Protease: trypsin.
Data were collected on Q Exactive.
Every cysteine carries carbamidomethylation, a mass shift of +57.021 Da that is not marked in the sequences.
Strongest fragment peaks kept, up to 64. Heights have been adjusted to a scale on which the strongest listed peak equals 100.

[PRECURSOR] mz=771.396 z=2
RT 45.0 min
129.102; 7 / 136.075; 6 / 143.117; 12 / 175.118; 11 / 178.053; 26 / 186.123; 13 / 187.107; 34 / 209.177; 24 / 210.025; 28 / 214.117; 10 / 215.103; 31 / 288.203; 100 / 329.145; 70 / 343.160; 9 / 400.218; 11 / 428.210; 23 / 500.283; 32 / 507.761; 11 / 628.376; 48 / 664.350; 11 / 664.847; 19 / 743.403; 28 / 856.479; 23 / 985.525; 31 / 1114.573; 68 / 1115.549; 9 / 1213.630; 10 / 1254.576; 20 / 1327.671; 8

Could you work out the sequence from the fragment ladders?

The precursor ion (m/z 771.396, charge 2+) has a neutral mass of 1540.777 Da.

In the y series, reading runs from the C-terminus and begins at water plus a proton (19.018):
y1 175.118: +156.100 = R
y2 288.203: +113.085 = L/I
y4 500.283: +212.080 = a gap that may be D + P (this step gives no order)
y5 628.376: +128.093 = K
y6 743.403: +115.027 = D
y7 856.479: +113.076 = L/I
y8 985.525: +129.046 = E
y9 1114.573: +129.048 = E
y10 1213.630: +99.057 = V
y11 1327.671: +114.041 = N
Last y ion to whole peptide (MH+): 214.11 = a gap that may be D + V, or L/I + T (this step gives no order)

b ions: N-terminus first, starting mass one proton (1.007):
b2 215.103: +214.096 = a gap that may be D + V (this step gives no order)
b3 329.145: +114.042 = N
b4 428.210: +99.065 = V
b(n) 1254.576: +826.366 = a gap, not read here
The whole peptide (MH+ - H2O) lies 269.20 above the last b ion, matching a gap that may be L/I + R (this step gives no order)

Combined: (214.096 Da)NVEELDK(212.080 Da)LR. These steps give only the mass of each gap. Mass does not tell L from I, so L stands for either.

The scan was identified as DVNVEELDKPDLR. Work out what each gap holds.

DV weighs 214.095, for the gap of 214.096.
PD weighs 212.080, for the gap of 212.080.
Calculated mass 1540.773 Da; observed 1540.777 Da.

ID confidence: secure
What each peak is: 175.118 = y1 +R | 288.203 = y2 +L | 500.283 = y4 +PD | 628.376 = y5 +K | 743.403 = y6 +D | 856.479 = y7 +L | 985.525 = y8 +E | 1114.573 = y9 +E | 1213.630 = y10 +V | 1327.671 = y11 +N | 664.350 = y11^2 | 215.103 = b2 +DV | 329.145 = b3 +N | 428.210 = b4 +V | 1254.576 = b11 | 187.107 = a2 | 400.218 = a4 | 186.123 = VN-CO internal | 214.117 = VN internal | 343.160 = NVE internal